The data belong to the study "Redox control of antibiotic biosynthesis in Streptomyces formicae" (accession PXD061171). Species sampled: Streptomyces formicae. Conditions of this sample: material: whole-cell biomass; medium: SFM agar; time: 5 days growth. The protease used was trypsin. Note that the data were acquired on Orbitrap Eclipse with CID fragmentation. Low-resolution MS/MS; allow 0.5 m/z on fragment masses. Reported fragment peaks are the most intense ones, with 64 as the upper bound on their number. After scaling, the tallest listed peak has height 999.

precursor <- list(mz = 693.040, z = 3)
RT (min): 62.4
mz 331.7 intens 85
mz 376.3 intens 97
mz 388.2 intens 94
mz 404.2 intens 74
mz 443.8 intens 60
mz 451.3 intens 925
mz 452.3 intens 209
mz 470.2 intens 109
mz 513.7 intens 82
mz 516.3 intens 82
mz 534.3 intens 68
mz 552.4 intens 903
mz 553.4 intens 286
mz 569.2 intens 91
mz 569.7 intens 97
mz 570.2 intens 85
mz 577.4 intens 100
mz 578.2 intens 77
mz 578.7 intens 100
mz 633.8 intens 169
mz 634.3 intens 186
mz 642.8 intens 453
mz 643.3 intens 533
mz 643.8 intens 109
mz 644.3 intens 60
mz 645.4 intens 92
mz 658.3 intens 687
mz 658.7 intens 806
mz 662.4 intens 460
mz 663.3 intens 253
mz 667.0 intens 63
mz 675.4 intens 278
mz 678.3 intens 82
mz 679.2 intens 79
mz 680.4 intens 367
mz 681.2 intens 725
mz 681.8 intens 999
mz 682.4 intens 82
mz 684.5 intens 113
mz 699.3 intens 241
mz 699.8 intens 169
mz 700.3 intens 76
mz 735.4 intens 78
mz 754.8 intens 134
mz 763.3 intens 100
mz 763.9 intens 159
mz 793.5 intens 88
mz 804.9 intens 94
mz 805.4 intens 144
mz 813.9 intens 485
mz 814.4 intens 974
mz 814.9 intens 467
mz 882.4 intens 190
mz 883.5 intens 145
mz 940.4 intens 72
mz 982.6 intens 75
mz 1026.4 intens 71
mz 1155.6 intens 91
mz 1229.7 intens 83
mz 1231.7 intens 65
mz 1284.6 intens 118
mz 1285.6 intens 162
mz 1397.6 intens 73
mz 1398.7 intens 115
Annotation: y1 +K[+304.2071] = 451.3; y2 +T = 552.4; y3 +Q = 680.4; y4 +L = 793.5; b1 +[+304.2071]-A = 376.3; b4 +GGS = 577.4; b5 +T = 678.3; b6 +G = 735.4; b7 +F = 882.4; b8++ +G = 470.2; b9 +S = 1026.4; b9++ = 513.7; b10 +E = 1155.6; b10++ = 578.7; b11 +E = 1284.6; b11++ = 642.8; b12 +L = 1397.6; b12++ = 699.3; b13++ +Q = 763.9; b14++ +T = 814.4; y2-H2O = 534.3; b11-H2O++ = 633.8; b14-H2O++ = 804.9; y1 isotope = 452.3; y2 isotope = 553.4
Plausible peptides:
  [+304.2071]-AGGSTGFGSEELQTK[+304.2071] - 99%
Modified residues: a TMTpro tag on the N-terminus and a TMTpro tag on K15
Chemical formula: C77[13C]14H147N19[15N]4O31
Monoisotopic mass: 2076.0984 Da
Explained intensity: 42%
Cleavages seen: 12 of 14
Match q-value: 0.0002
Organism: Streptomyces formicae
Precursor neutral mass: 2076.098 Da